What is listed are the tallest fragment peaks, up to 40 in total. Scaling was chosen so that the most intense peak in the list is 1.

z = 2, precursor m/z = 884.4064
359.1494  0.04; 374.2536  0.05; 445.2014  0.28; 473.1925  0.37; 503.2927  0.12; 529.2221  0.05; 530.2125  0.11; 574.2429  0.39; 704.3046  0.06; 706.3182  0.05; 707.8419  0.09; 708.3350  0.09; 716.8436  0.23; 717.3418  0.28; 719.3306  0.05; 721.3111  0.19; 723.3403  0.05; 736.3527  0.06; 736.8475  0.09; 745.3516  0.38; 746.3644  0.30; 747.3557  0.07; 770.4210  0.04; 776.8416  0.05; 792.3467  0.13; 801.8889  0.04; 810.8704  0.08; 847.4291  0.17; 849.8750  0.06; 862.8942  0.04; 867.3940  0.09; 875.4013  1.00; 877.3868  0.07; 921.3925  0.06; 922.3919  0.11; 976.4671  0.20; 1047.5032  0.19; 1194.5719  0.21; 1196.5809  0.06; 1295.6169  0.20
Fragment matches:
875.4013  precursor-H2O²⁺
574.2429  b5
745.3516  y13²⁺
473.1925  b4
717.3418  y12²⁺ 13C
445.2014  a4
716.8436  y12²⁺
1194.5719  y10
976.4671  y8
1295.6169  y11
721.3111  b6
1047.5032  y9
847.4291  y7
792.3467  b7
503.2927  y4
736.8475  y13-NH3²⁺
708.3350  y12-NH3²⁺
707.8419  y12-H2O²⁺
810.8704  y14²⁺
921.3925  b8
736.3527  y13-H2O²⁺
374.2536  y3
Leading candidate: FMGHTFAETQDEAKR 99%
Modified residues: none; Formula: C76H114N22O25S; Monoisotopic mass: 1766.8046 Da; Mass error: -3.6 ppm; Intensity explained: 78%; Bonds covered: 10 of 14; Observed mass: 1766.798 Da; Order taken from the database: T9-D11, A13-R15

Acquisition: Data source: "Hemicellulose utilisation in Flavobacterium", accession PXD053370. The sample analysed here came from Flavobacterium sp. F52. Conditions of this sample: strain: DSM2064 (UW101); material: whole cells; medium: minimal A medium with xyloglucan. Enzyme used for proteolysis: trypsin. Acquisition was done on Orbitrap Fusion.